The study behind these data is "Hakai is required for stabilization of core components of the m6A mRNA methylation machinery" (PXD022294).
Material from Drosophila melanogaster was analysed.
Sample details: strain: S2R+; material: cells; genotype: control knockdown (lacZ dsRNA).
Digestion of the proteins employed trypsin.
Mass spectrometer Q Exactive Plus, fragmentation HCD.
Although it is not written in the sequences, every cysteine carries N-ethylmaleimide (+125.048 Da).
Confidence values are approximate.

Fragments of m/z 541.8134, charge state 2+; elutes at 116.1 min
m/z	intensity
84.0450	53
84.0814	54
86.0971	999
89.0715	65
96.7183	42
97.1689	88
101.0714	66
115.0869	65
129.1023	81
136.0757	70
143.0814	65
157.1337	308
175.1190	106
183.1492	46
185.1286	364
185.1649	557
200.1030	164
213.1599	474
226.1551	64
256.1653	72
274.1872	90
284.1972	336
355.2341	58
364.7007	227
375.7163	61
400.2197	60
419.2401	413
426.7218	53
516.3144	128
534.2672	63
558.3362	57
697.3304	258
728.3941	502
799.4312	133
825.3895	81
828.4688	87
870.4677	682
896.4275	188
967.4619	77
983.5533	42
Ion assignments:
84.0450 immonium E-H2O
86.0971 immonium L/I
115.0869 int. AA-CO
143.0814 int. AA
175.1190 y1
185.1649 a2
213.1599 b2
274.1872 y2
284.1972 b3
355.2341 b4
364.7007 y6 2+
400.2197 y7 2+
516.3144 y4
728.3941 y6
799.4312 y7
870.4677 y8
983.5533 y9
Matches:
1. VLAAPDIEVR - 99%
Modifications: none; Formula: C48H83N13O15; Monoisotopic mass: 1081.6132 Da; Matched intensity: 62%; Bonds covered: 7 of 9; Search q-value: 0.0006; Organism: Drosophila melanogaster; Order not fixed by the main ion series: P5-D6, I7-E8
Probable co-eluting peptide: LAAQYDPFR (2+), giving b2 185.1286, b3 256.1653, y3 419.2401, y4 534.2672, y5 697.3304, y6 825.3895, y7 896.4275, y8 967.4619